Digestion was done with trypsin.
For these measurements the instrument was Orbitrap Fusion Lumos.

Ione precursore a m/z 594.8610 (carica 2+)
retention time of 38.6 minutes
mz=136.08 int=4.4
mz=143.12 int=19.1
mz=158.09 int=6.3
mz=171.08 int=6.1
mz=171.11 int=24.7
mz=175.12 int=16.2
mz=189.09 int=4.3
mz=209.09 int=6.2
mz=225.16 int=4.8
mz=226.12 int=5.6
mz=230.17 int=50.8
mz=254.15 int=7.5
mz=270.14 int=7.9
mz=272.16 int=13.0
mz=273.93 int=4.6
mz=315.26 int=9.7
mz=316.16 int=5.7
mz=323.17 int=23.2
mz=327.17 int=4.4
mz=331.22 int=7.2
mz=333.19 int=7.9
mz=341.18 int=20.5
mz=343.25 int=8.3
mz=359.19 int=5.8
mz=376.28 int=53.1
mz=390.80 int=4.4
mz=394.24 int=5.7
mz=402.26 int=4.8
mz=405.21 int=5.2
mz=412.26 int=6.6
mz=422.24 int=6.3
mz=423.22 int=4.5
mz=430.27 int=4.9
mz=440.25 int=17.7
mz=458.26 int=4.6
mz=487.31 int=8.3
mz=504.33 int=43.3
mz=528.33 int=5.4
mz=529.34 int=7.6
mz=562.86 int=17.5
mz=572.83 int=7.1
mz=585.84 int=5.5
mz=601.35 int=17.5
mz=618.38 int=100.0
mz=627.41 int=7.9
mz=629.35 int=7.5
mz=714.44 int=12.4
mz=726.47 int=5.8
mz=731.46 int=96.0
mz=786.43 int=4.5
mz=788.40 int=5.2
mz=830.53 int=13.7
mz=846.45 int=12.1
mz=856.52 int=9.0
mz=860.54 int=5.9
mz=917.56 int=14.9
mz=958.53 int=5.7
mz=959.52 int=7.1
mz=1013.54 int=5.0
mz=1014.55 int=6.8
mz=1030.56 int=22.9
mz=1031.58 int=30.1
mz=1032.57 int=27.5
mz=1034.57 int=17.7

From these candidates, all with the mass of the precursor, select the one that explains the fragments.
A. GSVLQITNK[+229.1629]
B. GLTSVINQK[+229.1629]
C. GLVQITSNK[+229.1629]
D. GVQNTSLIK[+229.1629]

Answer: B (GLTSVINQK[+229.1629]).

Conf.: 99%
Peak assignments: y(1) (376.28), y(2) (504.33), y(3) (618.38), y(4) (731.46), y(5) (830.53), y(6) (917.56), b(2) (171.11), b(3) (272.16), b(4) (359.19), b(5) (458.26), y(2)-NH3 (487.31), y(3)-NH3 (601.35), y(4)-NH3 (714.44), b(3)-H2O (254.15), b(4)-H2O (341.18), b(5)-H2O (440.25), a(2) (143.12), a(5) (430.27), internal-TS-H2O (171.08), internal-TS (189.09), intact tag (230.17)